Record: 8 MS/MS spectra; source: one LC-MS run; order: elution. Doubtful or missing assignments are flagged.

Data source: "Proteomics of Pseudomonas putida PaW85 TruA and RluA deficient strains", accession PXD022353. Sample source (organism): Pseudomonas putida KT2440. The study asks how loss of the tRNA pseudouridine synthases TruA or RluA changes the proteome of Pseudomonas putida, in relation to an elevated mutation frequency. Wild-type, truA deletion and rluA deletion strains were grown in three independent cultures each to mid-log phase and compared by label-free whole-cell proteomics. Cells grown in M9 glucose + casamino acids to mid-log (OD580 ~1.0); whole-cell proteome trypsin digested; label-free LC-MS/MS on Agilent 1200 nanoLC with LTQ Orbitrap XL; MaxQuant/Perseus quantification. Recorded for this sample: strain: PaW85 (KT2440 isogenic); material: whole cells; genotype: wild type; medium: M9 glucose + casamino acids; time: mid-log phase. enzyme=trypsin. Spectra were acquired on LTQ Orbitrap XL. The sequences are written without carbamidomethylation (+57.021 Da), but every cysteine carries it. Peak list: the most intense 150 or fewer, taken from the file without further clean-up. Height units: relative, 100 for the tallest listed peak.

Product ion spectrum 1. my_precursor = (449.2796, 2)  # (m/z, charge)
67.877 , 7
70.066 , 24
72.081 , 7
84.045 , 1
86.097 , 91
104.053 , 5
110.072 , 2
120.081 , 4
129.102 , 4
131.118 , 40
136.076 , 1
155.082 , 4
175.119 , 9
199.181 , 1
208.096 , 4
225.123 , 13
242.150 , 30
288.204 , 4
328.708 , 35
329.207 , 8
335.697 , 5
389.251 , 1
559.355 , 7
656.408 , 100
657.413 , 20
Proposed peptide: LQPGITLR
Confidence: very strong, 98%
Peak annotations: 175.119 (y1), 288.204 (y2), 389.251 (y3), 559.355 (y5), 656.408 (y6), 328.708 (y6^2+), 242.150 (b2), 225.123 (b2-NH3), 155.082 (internal PG), 70.066 (imm. P), 84.045 (imm. Q-NH3), 86.097 (imm. L/I), 329.207 (y6^2+ M+1), 657.413 (y6 M+1)

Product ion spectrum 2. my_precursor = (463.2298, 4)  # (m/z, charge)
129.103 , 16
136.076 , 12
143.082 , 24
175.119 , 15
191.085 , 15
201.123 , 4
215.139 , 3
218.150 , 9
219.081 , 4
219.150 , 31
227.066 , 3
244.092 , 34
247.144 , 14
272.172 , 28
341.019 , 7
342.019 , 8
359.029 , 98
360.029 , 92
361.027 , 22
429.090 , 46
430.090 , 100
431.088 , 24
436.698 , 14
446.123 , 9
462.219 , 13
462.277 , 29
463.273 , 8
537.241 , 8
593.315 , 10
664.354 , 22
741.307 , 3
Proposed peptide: DKTHGDFASNIAMMLAK
Confidence: strong, 90%
Peak annotations: 218.150 (y2), 593.315 (y5), 664.354 (y6), 436.698 (b8^2+), 537.241 (b10^2+), 129.103 (y1-H2O), 201.123 (y2-NH3)

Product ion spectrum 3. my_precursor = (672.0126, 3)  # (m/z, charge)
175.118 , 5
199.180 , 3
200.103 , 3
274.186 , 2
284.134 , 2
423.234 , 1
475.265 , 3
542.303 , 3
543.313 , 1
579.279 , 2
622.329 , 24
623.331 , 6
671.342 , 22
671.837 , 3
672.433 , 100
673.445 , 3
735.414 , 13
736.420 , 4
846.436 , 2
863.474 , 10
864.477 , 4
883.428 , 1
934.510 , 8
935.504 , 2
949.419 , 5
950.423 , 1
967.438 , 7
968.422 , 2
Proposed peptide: SDFKLSDSSIAQIFNVSR
Confidence: strong, 90%
Peak annotations: 175.118 (y1), 475.265 (y4), 622.329 (y5), 735.414 (y6), 863.474 (y7), 934.510 (y8), 967.438 (b9), 423.234 (y7-H2O^2+), 949.419 (b9-H2O), 200.103 (internal AQ), 623.331 (y5 M+1), 736.420 (y6 M+1), 864.477 (y7 M+1), 950.423 (b9-H2O M+1)

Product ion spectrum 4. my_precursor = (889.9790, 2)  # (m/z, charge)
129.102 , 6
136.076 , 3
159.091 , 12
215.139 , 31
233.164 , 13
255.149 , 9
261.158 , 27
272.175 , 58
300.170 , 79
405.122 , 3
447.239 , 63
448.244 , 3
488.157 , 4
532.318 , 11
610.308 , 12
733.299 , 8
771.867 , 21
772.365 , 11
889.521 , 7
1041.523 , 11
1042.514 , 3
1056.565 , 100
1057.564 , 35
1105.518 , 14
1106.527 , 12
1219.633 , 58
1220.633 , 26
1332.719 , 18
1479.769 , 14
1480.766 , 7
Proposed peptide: WLFIYPEQGIATVNK
Confidence: strong, 90%
Peak annotations: 261.158 (y2), 532.318 (y5), 1056.565 (y10), 1219.633 (y11), 610.308 (y11^2+), 1332.719 (y12), 1479.769 (y13), 300.170 (b2), 447.239 (b3), 129.102 (y1-H2O), 272.175 (a2), 136.076 (imm. Y), 159.091 (imm. W), 448.244 (b3 M+1), 1057.564 (y10 M+1), 1220.633 (y11 M+1), 1480.766 (y13 M+1)

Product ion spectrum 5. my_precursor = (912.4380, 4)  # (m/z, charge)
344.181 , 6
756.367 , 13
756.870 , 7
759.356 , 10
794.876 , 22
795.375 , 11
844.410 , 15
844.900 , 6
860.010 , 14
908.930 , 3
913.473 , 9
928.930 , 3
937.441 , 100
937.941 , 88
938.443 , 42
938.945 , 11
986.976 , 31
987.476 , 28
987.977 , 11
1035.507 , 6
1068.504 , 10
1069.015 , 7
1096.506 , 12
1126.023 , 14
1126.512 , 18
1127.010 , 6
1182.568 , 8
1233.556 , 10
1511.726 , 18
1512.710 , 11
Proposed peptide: TELLDKGYDFTLDYVGEVAGNLHGGYNDDKTAR
Confidence: strong, 90%
Peak annotations: 1096.506 (y10), 1233.556 (y11), 759.356 (y14^2+), 794.876 (y15^2+), 844.410 (y16^2+), 908.930 (y17^2+), 937.441 (y18^2+), 986.976 (y19^2+), 1068.504 (y20^2+), 1126.023 (y21^2+), 344.181 (b3), 1035.507 (b9), 1182.568 (b10), 1511.726 (b13), 756.367 (b13^2+), 928.930 (y18-NH3^2+), 756.870 (b13^2+ M+1), 795.375 (y15^2+ M+1), 937.941 (y18^2+ M+1), 938.443 (y18^2+ M+2), 938.945 (y18^2+ M+3), 987.476 (y19^2+ M+1), 987.977 (y19^2+ M+2), 1069.015 (y20^2+ M+1)

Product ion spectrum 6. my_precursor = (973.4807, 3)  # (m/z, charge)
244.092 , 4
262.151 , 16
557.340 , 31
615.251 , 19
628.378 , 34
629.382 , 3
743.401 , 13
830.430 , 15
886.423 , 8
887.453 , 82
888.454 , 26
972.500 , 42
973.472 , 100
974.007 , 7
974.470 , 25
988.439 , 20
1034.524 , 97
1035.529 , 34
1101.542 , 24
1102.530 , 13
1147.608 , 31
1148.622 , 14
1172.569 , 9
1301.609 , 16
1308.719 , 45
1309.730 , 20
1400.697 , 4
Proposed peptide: EAYHNPYLLAEVDQQLFGSDAPVVSR
Confidence: very strong, 99%
Peak annotations: 262.151 (y2), 557.340 (y5), 628.378 (y6), 743.401 (y7), 830.430 (y8), 887.453 (y9), 1034.524 (y10), 1147.608 (y11), 615.251 (b5), 988.439 (b8), 1101.542 (b9), 1172.569 (b10), 1301.609 (b11), 1400.697 (b12), 886.423 (b15^2+), 244.092 (internal DQ), 629.382 (y6 M+1), 888.454 (y9 M+1), 1035.529 (y10 M+1)

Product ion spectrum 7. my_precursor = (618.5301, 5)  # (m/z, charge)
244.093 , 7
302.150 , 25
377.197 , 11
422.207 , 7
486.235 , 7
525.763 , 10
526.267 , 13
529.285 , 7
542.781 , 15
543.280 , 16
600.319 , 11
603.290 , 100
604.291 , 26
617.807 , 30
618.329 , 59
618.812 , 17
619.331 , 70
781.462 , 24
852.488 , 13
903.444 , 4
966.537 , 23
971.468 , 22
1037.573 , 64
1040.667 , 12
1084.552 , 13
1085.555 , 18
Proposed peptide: RPQFAQDQLIAALQIIQHGDIQPEAMR with an M+1 precursor
Confidence: moderate, 75%
Other candidates: RPQFAQDQLIAALQIIQHGDIEPEAMR - very weak, 15%
Different peptides fit this precursor.
Peak annotations for the first candidate: 377.197 (y3), 603.290 (y5), 302.150 (y5^2+), 529.285 (b4), 600.319 (b5), 422.207 (b7^2+), 971.468 (b8), 486.235 (b8^2+), 1084.552 (b9), 542.781 (b9^2+), 618.329 (precursor^5+), 244.093 (internal QD), 543.280 (b9^2+ M+1), 604.291 (y5 M+1), 1085.555 (b9 M+1)

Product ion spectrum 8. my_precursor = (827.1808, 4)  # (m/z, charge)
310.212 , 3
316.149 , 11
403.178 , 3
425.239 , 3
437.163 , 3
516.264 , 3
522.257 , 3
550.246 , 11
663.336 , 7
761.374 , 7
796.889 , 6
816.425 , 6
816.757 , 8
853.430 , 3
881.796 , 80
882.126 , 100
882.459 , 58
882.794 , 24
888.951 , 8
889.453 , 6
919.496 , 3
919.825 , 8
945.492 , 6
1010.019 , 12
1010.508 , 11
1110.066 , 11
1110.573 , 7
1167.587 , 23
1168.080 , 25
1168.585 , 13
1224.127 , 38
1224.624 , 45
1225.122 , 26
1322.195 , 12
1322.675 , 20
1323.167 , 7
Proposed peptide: FSSDLLPVIDSLELALAHSSADDEHVKQIR
Confidence: strong, 90%
Peak annotations: 761.374 (y13^2+), 796.889 (y14^2+), 853.430 (y15^2+), 888.951 (y16^2+), 945.492 (y17^2+), 1010.019 (y18^2+), 1110.066 (y20^2+), 1167.587 (y21^2+), 1224.127 (y22^2+), 816.425 (y22^3+), 1322.195 (y24^2+), 881.796 (y24^3+), 919.496 (y25^3+), 437.163 (b4), 550.246 (b5), 663.336 (b6), 522.257 (a5), 310.212 (internal LPV), 316.149 (internal SDL), 425.239 (internal PVID), 816.757 (y22^3+ M+1), 882.126 (y24^3+ M+1), 882.459 (y24^3+ M+2), 882.794 (y24^3+ M+3), 889.453 (y16^2+ M+1), 919.825 (y25^3+ M+1), 1110.573 (y20^2+ M+1), 1168.080 (y21^2+ M+1), 1168.585 (y21^2+ M+2), 1224.624 (y22^2+ M+1), 1225.122 (y22^2+ M+2)